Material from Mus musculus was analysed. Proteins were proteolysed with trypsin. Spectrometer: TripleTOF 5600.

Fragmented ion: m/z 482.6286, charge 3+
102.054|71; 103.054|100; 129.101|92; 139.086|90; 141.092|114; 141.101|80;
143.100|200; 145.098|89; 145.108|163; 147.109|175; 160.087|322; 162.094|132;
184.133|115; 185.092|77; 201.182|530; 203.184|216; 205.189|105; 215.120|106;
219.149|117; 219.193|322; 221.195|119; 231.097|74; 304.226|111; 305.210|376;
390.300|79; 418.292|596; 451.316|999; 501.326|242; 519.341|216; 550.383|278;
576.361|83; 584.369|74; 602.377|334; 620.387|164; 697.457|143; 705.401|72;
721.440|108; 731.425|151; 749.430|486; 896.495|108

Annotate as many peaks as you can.
451.316: y1 +K[+304.2054]
550.383: y2 +V
697.457: y3 +F
418.292: b1 +[+304.2054]-L
519.341: b2 +T
620.387: b3 +T
749.430: b4 +E
896.495: b5 +F
501.326: b2-H2O
602.377: b3-H2O
731.425: b4-H2O
390.300: a1
231.097: internal TE
102.054: imm E
305.210: intact tag

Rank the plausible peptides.
[+304.2054]-LTTEFVK[+304.2054] (very strong)